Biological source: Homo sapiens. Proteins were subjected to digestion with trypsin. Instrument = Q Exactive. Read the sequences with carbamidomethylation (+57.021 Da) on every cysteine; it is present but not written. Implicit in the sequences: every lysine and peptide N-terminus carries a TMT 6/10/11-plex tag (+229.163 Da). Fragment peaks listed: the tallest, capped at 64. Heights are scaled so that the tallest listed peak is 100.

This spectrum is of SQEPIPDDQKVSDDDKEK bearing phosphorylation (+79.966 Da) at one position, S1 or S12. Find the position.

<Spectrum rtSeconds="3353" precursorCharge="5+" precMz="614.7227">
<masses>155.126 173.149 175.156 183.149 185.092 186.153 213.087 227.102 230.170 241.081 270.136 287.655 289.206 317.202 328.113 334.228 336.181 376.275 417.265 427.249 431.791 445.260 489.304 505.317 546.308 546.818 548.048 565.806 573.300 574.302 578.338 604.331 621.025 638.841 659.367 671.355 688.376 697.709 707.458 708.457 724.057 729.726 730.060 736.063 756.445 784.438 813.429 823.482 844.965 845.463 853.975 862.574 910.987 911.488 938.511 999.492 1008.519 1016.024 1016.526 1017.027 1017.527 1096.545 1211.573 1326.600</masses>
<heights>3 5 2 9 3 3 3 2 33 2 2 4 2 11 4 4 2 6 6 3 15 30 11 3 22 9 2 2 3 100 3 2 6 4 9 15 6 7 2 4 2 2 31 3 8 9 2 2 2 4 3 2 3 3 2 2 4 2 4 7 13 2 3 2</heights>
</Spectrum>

The ions b2 at 445.260, b3 at 574.302 and b4 at 671.355 fit S12 and not S1. The modified site is S12, giving SQEPIPDDQKVS[Phospho]DDDKEK.

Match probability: 99%
What each peak is:
- 376.275: y1
- 505.317: y2
- 862.574: y3
- 431.791: y3^2
- 489.304: y4^2
- 546.818: y5^2
- 604.331: y6^2
- 317.202: b1
- 445.260: b2
- 574.302: b3
- 671.355: b4
- 784.438: b5
- 638.841: y7-H3PO4^2
- 688.376: y8-H3PO4^2
- 427.249: b2-H2O
- 289.206: a1
- 417.265: a2
- 546.308: a3
- 756.445: a5
- 185.092: internal-PD-CO
- 213.087: internal-PD
- 227.102: internal-EP
- 328.113: internal-PDD
- 813.429: internal-PDDQK
- 230.170: intact tag